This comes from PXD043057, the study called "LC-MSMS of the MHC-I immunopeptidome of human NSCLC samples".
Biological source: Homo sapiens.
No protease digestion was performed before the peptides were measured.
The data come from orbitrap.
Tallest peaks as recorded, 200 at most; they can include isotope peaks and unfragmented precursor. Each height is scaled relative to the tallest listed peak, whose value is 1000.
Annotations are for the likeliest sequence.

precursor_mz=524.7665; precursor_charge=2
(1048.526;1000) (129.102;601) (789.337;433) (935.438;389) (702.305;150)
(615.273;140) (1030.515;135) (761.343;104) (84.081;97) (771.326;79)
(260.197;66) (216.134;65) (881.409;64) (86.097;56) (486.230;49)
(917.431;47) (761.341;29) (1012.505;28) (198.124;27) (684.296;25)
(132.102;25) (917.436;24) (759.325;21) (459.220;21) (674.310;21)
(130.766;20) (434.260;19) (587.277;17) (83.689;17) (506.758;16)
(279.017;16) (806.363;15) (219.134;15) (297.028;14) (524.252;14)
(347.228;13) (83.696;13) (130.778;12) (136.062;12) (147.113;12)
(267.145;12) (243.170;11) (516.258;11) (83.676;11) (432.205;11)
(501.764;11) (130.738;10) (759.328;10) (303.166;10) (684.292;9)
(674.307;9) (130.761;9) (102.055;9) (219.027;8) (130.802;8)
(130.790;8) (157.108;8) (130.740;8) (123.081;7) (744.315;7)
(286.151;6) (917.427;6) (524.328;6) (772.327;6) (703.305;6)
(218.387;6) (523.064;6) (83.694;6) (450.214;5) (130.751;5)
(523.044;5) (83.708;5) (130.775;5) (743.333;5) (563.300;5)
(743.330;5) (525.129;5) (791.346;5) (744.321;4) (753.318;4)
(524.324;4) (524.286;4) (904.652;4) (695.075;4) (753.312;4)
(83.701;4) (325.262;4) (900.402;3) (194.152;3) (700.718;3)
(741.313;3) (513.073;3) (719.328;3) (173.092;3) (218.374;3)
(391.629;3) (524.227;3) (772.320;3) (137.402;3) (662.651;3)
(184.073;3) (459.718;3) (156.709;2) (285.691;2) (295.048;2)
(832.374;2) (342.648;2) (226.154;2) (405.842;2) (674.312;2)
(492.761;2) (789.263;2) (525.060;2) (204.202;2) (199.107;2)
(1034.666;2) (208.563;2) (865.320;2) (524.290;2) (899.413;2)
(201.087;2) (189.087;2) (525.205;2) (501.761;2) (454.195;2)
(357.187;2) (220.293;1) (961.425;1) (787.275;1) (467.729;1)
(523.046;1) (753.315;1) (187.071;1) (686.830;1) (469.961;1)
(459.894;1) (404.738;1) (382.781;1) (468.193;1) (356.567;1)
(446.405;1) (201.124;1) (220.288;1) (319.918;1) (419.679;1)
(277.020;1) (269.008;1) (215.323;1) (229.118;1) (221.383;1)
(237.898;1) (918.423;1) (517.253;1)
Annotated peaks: 1048.53 -> prec, 789.34 -> b7, 702.31 -> b6, 615.27 -> b5, 84.08 -> immonium K-NH3, 771.33 -> b7-H2O, 260.20 -> y2, 86.10 -> immonium L/I, 486.23 -> b4, 917.43 -> b8, 761.34 -> a7, 684.30 -> b6-H2O, 132.10 -> y1, 459.22 -> b8^2+, 674.31 -> a6, 434.26 -> y4, 587.28 -> a5, 347.23 -> y3, 243.17 -> y2-NH3, 516.26 -> prec-NH3^2+, 432.21 -> ESSK internal, 303.17 -> SSK internal, 102.06 -> immonium E, 286.15 -> b2, 772.33 -> b7-H2O isotope, 703.31 -> b6 isotope, 450.21 -> b8-H2O^2+, 563.30 -> y5, 900.40 -> b8-NH3, 459.72 -> b8^2+ isotope, 342.65 -> b6-H2O^2+, 899.41 -> b8-H2O, 357.19 -> b3
Peptide: REAEESSKI
Confidence: high
Modifications: none; Elemental formula: C42H73N13O18; Calculated monoisotopic mass: 1047.5197 Da; Share of listed intensity explained: 54%; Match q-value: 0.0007; Protein: Signal recognition particle receptor subunit alpha (SRPRA, P08240); Location: 122-130; Observed mass: 1047.518 Da